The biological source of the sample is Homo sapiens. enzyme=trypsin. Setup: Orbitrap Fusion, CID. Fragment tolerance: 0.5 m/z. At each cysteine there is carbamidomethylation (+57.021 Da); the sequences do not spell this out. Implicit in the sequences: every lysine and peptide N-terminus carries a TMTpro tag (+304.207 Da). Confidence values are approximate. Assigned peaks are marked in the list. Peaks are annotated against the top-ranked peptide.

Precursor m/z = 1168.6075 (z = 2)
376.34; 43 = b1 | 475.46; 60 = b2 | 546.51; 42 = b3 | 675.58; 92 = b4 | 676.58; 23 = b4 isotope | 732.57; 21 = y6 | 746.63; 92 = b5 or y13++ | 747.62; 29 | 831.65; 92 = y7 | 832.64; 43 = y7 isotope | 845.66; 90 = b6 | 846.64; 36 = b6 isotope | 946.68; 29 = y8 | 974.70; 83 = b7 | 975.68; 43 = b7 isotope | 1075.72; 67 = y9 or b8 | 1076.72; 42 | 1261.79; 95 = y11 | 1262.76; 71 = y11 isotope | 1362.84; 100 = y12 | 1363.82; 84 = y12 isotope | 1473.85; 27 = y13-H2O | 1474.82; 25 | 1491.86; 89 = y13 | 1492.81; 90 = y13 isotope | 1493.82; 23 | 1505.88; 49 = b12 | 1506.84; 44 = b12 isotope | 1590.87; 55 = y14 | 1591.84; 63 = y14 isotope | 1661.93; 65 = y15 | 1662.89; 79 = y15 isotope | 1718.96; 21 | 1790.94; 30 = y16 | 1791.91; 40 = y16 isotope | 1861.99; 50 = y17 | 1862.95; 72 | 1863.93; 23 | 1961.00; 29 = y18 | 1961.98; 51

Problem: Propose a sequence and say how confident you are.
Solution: AVAEAVETGEEDVIMEALR, 99%

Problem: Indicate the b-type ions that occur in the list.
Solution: b1, b2, b3, b4, b6, b7 and b12.

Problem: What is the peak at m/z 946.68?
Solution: m/z 946.68 is assigned as y8, that is, the last 8 residues (DVIMEALR), charge 1+.